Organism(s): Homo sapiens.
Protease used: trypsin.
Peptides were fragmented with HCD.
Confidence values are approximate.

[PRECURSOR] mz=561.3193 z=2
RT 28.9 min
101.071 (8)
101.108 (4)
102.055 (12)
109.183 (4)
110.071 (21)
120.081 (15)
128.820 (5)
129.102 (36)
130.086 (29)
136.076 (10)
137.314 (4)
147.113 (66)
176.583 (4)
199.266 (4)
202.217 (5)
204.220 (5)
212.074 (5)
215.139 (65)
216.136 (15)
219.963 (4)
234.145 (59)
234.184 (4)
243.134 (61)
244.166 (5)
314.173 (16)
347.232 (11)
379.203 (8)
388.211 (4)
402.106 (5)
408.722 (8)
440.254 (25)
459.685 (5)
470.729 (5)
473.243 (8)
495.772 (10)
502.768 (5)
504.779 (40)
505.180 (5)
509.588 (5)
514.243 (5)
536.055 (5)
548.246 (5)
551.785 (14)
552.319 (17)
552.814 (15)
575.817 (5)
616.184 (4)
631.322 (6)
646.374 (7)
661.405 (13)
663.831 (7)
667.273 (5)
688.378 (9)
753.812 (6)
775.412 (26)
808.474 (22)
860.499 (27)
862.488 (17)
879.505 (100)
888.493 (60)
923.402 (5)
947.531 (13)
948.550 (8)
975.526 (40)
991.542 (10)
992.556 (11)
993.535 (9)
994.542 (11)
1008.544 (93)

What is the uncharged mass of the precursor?
1120.624 Da, obtained as 2 × (m/z − 1.00728).

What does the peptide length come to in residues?
Its length is 10 residues.

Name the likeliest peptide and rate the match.
IEAFRASLSK
Confidence in the match: 0.99

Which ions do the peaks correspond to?
147.11	y1
234.15	y2
347.23	y3
661.41	y6
808.47	y7
879.51	y8
440.25	y8++
1008.54	y9
504.78	y9++
243.13	b2
314.17	b3
688.38	b6
775.41	b7
388.21	b7++
888.49	b8
975.53	b9
129.10	y1-H2O
130.09	y1-NH3
216.14	y2-H2O
862.49	y8-NH3
495.77	y9-H2O++
379.20	b7-H2O++
215.14	a2
860.50	a8
947.53	a9
552.32	precursor-H2O++
552.81	precursor-NH3++
101.11	Imm-K
102.06	Imm-E
120.08	Imm-F

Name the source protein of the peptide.
Phosphoglycerate kinase 1 (PGK1, P00558), residues 147 to 156; the same sequence is also encoded elsewhere (other genes: 1).

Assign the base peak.
The peak at m/z 879.505 is assigned to y8, which represents the last 8 residues (AFRASLSK), charge 1+.

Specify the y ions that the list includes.
y1, y2, y3, y6, y7, y8 and y9.